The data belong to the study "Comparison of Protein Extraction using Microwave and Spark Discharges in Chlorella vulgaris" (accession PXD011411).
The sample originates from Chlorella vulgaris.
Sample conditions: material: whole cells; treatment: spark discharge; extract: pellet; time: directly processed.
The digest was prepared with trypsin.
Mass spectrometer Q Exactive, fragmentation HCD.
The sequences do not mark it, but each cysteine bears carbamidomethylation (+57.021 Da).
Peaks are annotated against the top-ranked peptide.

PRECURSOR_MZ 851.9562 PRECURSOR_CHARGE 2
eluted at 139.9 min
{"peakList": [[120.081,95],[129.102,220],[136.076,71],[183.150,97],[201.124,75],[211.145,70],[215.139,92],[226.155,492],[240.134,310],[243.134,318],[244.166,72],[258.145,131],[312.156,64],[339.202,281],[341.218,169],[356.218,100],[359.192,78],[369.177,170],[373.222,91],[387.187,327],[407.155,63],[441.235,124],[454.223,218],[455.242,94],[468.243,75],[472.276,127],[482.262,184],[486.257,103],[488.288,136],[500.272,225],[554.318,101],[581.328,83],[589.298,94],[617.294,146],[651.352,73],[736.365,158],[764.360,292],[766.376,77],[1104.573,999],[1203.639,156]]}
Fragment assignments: 244.166 -> y2+; 341.218 -> y3+; 488.288 -> y4+; 651.352 -> y5+; 766.376 -> y6+; 1104.573 -> y9+; 1203.639 -> y10+; 258.145 -> b3+; 387.187 -> b4+; 500.272 -> b5+; 226.155 -> y2-H2O+; 240.134 -> b3-H2O+; 369.177 -> b4-H2O+; 482.262 -> b5-H2O+; 581.328 -> b6-H2O+; 359.192 -> a4+; 472.276 -> a5+; 183.150 -> int(PL-CO); 201.124 -> int(SL); 211.145 -> int(PL); 215.139 -> int(LE-CO); 243.134 -> int(LE); 339.202 -> int(PLQ); 356.218 -> int(LEL); 373.222 -> int(FPK); 407.155 -> int(QDY); 617.294 -> int(PLQDY); 764.360 -> int(PLQDYF); 120.081 -> imm. F; 136.076 -> imm. Y
Proposed sequence: GSLELVPLQDYFPKP (very high, 99%)
PTMs: none
Molecular formula: C81H123N17O23
Calculated mass: 1701.8978 Da
Explained intensity: 82%
Bond coverage: 9 of 14
Source protein: Carbamoyl phosphate synthase arginine-specific large chain, chloroplastic (D9Q98_008071, A0A9D4YTS2)